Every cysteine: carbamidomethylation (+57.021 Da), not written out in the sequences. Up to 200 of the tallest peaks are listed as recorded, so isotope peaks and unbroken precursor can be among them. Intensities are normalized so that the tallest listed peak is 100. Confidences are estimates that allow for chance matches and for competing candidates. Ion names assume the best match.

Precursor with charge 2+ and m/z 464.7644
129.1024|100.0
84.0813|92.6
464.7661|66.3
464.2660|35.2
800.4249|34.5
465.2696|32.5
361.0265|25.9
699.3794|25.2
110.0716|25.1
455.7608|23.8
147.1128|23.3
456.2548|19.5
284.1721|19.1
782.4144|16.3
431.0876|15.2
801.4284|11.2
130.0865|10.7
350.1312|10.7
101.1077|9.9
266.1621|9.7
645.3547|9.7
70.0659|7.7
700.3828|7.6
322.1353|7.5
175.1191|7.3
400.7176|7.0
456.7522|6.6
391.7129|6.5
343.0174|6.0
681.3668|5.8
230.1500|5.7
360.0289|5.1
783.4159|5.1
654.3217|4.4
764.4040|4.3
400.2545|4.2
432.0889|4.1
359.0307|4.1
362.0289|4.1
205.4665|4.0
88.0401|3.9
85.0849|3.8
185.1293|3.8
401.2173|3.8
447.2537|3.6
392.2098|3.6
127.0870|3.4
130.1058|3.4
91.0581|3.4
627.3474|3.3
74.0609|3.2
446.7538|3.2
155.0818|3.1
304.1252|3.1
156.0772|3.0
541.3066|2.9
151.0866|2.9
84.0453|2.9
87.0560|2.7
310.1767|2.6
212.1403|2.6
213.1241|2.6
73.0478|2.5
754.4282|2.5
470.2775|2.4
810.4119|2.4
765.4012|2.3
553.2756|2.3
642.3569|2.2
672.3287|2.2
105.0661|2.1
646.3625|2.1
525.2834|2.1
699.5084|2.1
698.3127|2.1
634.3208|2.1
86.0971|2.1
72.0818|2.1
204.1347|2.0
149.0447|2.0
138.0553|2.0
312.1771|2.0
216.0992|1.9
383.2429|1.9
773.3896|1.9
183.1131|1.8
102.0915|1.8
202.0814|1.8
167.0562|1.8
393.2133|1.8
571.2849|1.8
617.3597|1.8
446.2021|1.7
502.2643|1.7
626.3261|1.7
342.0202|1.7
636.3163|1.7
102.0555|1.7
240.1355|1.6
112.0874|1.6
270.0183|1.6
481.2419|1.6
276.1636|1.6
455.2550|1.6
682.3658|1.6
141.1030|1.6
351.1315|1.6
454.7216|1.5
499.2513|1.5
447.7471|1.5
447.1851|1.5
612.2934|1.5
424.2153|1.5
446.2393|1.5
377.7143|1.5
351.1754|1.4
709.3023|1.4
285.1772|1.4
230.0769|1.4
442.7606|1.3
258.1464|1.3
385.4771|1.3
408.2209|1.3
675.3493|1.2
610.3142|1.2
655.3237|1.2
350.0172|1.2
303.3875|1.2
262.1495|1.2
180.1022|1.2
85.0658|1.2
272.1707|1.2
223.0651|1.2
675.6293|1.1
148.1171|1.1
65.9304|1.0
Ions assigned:
y(1)	147.1128
y(2)	284.1721
y(3)	383.2429
y(4)	470.2775
y(5)	541.3066
y(6)	642.3569
y(7)	699.3794
y(8)	800.4249
y(8)++	400.7176
b(2)	230.1500
b(7)	645.3547
b(8)	782.4144
b(8)++	391.7129
y(1)-H2O	129.1024
y(1)-NH3	130.0865
y(2)-H2O	266.1621
y(5)-H2O++	262.1495
y(7)-H2O	681.3668
b(2)-H2O	212.1403
b(2)-NH3	213.1241
b(7)-H2O	627.3474
b(8)-H2O	764.4040
a(1)	101.1077
a(7)	617.3597
prec-H2O++	455.7608
prec-NH3++	456.2548
prec++	464.7661
internal ASV-H2O	240.1355
internal ASV	258.1464
Imm-V	72.0818
Imm-T	74.0609
Imm-K-NH3	84.0813
Imm-H	110.0716
Imm-K-NH3 M+1	85.0849
y(1)-H2O M+1	130.1058
y(1) M+1	148.1171
y(2) M+1	285.1772
y(8)++ M+1	401.2173
prec-NH3++ M+1	456.7522
prec++ M+1	465.2696
b(7) M+1	646.3625
y(7)-H2O M+1	682.3658
y(7) M+1	700.3828
b(8)-H2O M+1	765.4012
b(8) M+1	783.4159
y(8) M+1	801.4284
What it could be:
* KTGTASVHK - 99%
Modifications: none
Theoretical neutral mass: 927.5138 Da
Precursor error: +0.5 ppm
Explained intensity: 68%
Backbone bonds with an ion: 8 of 8
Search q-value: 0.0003
Protein: Mediator of RNA polymerase II transcription subunit 14 (MED14, O60244)
Protein positions: 348-356
Protein's organism: Homo sapiens

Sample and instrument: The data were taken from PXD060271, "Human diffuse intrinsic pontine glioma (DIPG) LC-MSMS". The material is from Homo sapiens. Digestion protease: trypsin. Instrument and fragmentation method: Q Exactive HF, HCD.